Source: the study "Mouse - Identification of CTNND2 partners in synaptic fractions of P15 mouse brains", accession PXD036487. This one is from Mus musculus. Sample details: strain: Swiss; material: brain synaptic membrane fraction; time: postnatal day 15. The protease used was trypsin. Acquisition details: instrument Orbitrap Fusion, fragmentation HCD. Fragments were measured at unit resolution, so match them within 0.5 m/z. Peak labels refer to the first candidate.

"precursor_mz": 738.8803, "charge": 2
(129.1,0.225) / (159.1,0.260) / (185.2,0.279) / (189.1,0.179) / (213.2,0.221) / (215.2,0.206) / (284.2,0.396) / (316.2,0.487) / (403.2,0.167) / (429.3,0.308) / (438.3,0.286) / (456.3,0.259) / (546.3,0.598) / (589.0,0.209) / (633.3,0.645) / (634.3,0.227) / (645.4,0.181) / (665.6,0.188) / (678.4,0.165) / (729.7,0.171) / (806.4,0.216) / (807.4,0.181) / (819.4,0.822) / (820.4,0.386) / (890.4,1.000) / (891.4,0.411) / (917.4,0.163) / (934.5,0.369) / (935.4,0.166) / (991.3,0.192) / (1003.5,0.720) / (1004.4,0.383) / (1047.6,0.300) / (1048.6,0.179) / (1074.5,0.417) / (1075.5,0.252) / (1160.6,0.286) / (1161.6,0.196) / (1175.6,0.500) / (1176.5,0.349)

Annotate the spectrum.
y1-H2O (129.1); imm(W) (159.1); b2 (189.1); b3-H2O (284.2); b4 (403.2); b5-H2O (456.3); y5 (546.3); y6 (633.3); y6 13C (634.3); precursor-H2O 2+ (729.7); y7 (819.4); y7 13C (820.4); y8 (890.4); y8 13C (891.4); y9 (1003.5); y9 13C (1004.4); y10 (1074.5); y10 13C (1075.5); y11 (1175.6); y11 13C (1176.5)

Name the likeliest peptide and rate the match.
TSITALAWSPNGMK (prob. 99%)

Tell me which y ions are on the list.
y5, y6, y7, y8, y9, y10 and y11.

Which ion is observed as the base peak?
The signal at m/z 890.4 is annotated y8: the last 8 residues (AWSPNGMK), charge 1+.